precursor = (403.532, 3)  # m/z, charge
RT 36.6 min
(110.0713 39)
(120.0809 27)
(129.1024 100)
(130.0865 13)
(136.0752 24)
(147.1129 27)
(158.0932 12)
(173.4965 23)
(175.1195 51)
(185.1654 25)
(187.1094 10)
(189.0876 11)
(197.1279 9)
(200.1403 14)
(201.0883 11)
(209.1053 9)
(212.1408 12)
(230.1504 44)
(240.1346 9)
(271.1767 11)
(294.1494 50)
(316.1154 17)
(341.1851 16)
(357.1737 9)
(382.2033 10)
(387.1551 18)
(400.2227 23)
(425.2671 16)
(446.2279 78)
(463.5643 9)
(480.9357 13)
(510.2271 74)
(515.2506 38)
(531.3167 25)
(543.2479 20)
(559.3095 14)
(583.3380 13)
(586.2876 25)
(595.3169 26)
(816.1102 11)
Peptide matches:
1. AKAEDALSEM(ox)K, probability 0.99
Formula: C49H85N13O20S | Calculated mass: 1207.5755 Da | Protein match: Ankycorbin (RAI14, Q9P0K7) | Organism: Homo sapiens | Order taken from the database: A1-K2, S8-E9
Assignments:
(110.0713 39) unassigned
(120.0809 27) unassigned
(129.1024 100) y1-H2O
(130.0865 13) y1-NH3
(136.0752 24) unassigned
(147.1129 27) y1
(158.0932 12) unassigned
(173.4965 23) unassigned
(175.1195 51) unassigned
(185.1654 25) unassigned
(187.1094 10) unassigned
(189.0876 11) unassigned
(197.1279 9) unassigned
(200.1403 14) b2
(201.0883 11) unassigned
(209.1053 9) unassigned
(212.1408 12) unassigned
(230.1504 44) y2-CH4SO
(240.1346 9) unassigned
(271.1767 11) b3
(294.1494 50) y2
(316.1154 17) internal AED
(341.1851 16) b7-H2O(2+)
(357.1737 9) unassigned
(382.2033 10) p-CH4SO(3+)
(387.1551 18) internal AEDA
(400.2227 23) b4
(425.2671 16) unassigned
(446.2279 78) y4-CH4SO
(463.5643 9) unassigned
(480.9357 13) unassigned
(510.2271 74) y4
(515.2506 38) b5
(531.3167 25) unassigned
(543.2479 20) unassigned
(559.3095 14) y5-CH4SO
(583.3380 13) unassigned
(586.2876 25) b6
(595.3169 26) unassigned
(816.1102 11) unassigned

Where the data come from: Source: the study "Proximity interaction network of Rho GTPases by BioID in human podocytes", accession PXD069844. The origin of the sample is Homo sapiens. Protease for the digest: trypsin. The data come from Orbitrap Fusion.